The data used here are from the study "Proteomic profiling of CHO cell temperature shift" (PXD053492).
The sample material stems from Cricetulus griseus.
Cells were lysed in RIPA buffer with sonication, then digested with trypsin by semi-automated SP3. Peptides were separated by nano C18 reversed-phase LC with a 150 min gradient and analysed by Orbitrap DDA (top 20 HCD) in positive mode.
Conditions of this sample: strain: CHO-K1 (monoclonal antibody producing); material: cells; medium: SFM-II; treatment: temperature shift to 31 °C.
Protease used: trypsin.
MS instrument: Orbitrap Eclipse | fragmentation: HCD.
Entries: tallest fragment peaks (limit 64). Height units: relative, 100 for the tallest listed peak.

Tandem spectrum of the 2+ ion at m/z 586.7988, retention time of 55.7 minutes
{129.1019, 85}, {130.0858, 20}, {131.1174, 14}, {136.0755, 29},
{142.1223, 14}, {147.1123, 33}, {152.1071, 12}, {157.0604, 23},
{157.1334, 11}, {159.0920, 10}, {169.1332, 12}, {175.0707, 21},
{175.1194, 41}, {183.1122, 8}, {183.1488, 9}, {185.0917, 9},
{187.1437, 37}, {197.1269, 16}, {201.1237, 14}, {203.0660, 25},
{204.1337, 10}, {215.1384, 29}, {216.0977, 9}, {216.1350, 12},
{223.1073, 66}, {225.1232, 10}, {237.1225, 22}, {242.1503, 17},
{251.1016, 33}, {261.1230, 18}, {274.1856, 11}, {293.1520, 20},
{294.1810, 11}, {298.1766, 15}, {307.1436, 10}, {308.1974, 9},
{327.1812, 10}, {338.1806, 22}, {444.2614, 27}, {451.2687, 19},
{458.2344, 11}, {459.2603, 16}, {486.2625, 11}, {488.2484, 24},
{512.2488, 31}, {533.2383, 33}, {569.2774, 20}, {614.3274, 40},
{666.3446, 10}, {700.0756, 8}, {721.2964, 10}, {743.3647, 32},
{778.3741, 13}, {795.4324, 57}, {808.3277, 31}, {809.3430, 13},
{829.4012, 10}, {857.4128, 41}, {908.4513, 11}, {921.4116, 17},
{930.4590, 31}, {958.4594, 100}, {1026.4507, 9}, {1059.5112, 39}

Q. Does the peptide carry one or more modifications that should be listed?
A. No, nothing to report.

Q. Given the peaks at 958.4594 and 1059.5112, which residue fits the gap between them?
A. The difference is 101.0518, which corresponds to threonine (T), residue mass 101.0477.

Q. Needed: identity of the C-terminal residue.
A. Arginine (R).

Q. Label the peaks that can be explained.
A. imm. Y (136.0755); y1 (175.1194); a2 (187.1437); b2-18 (197.1269); b2 (215.1384); b3-18 (298.1766); y2 (338.1806); y3 (451.2687); y4 (614.3274); y5 (743.3647); y6 (857.4128); y7 (958.4594); y8 (1059.5112)

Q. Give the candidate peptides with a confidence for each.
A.
1. LTTNEYIYR, 0.99

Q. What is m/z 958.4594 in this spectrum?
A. The identity of the m/z 958.4594 peak is y7: the last 7 residues (TNEYIYR), charge 1+.

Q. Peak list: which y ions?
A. y1, y2, y3, y4, y5, y6, y7 and y8.